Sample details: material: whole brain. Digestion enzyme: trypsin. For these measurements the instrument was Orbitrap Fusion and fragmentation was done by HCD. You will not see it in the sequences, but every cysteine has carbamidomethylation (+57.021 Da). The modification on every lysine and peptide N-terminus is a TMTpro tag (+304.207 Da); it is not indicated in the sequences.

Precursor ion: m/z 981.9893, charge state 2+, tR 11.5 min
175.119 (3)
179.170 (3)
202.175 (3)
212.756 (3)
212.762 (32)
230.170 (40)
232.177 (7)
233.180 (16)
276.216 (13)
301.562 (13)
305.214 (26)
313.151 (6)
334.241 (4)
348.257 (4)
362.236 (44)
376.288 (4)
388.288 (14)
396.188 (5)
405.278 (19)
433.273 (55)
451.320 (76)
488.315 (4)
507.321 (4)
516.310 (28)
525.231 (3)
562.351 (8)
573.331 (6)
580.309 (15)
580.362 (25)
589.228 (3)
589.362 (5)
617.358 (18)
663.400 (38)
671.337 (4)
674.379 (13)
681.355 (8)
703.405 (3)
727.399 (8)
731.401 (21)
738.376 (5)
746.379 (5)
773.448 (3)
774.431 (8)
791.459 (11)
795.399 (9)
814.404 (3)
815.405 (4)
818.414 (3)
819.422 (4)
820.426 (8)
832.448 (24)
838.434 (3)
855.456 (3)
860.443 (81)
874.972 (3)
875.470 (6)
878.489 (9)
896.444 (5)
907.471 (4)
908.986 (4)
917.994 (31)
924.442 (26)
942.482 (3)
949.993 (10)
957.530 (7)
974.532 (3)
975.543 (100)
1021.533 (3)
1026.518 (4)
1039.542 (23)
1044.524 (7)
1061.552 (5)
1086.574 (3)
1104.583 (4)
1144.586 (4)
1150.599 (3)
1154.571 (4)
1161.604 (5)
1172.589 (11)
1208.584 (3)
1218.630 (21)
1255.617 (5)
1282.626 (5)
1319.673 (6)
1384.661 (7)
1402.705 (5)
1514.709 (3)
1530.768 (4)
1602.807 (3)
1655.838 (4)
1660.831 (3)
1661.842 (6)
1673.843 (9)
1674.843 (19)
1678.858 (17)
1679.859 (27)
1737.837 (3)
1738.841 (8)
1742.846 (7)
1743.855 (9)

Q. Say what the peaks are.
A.
y1 451.320
y2 580.362
y3 727.399
y4 855.456
y5 942.482
y6 1039.542
y9 1282.626
b1 362.236
b2 433.273
b3 580.309
b4 681.355
b5 738.376
b6 795.399
b7 924.442
y2-H2O 562.351
y3-CH4SO 663.400
y4-CH4SO 791.459
y4-NH3 838.434
y5-CH4SO 878.489
y6-CH4SO 975.543
y6-H2O 1021.533
y7-CH4SO 1104.583
y8-CH4SO 1161.604
y8-NH3 1208.584
y9-CH4SO 1218.630
y10-CH4SO 1319.673
b3-CH4SO 516.310
b4-CH4SO 617.358
b5-CH4SO 674.379
b6-CH4SO 731.401
b7-CH4SO 860.443
b9-CH4SO 1044.524
b10-CH4SO 1172.589
a1 334.241
a2 405.278
a7 896.444
precursor-CH4SO++ 949.993
int PSQ 313.151
int PSQM[+15.9949]E 589.228
tag ion 305.214

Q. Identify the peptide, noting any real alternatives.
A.
- GAM[+15.9949]TGGEPSQM[+15.9949]EK	99%